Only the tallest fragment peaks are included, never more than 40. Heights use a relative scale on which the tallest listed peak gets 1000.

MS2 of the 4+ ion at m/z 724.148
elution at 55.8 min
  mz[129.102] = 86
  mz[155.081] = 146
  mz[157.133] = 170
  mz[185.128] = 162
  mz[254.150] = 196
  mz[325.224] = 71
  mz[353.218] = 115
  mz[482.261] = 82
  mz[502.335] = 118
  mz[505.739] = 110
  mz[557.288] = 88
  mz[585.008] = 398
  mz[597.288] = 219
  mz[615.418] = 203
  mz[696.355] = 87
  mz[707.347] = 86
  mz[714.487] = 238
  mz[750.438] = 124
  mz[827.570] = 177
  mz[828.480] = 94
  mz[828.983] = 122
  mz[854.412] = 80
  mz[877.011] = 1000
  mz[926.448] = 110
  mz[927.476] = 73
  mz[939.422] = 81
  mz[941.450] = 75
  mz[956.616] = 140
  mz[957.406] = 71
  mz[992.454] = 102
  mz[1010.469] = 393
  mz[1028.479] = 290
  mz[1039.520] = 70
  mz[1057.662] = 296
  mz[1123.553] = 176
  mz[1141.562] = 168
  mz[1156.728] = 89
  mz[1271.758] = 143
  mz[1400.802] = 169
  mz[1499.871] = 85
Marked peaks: 877.011: y16++, 585.008: y16+++, 1010.469: b10-H2O, 1057.662: y9, 1028.479: b10, 714.487: y6, 597.288: internal PGVVED, 615.418: y5, 254.150: internal PGV, 827.570: y7, 1123.553: b11-H2O, 157.133: a2, 1400.802: y12, 1141.562: b11, 185.128: b2, 155.081: internal PG, 1271.758: y11, 956.616: y8, 750.438: y13++, 828.983: y15++ iso1, 502.335: y4, 353.218: internal PGVV, 505.739: b10-H2O++, 828.480: y15++, 1156.728: y10, 707.347: b7, 129.102: y1-H2O, 1499.871: y13, 482.261: internal PGVVE, 854.412: b8, 941.450: b9
Assignment: IAGAQHEFSSLPGVVEDVTEIVLNLKK (prob. 99%)
Modifications: none | Calculated mass: 2892.5597 Da | Matched intensity: 89% | Cleavages seen: 17 of 26 | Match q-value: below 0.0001 | Taxon: Akkermansia muciniphila | Measured neutral mass: 2892.563 Da | Order taken from the database: I1-A2, G3-E7, G13-V14, N24-K27

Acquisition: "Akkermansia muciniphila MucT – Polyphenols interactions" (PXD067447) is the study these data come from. Sample origin: Akkermansia muciniphila ATCC BAA-835. Conditions of this sample: strain: MucT (ATCC BAA-835); material: cells; medium: basal medium; treatment: vehicle control; time: 12 h. Digested with trypsin. MS/MS on Orbitrap Exploris 480, fragmentation by HCD.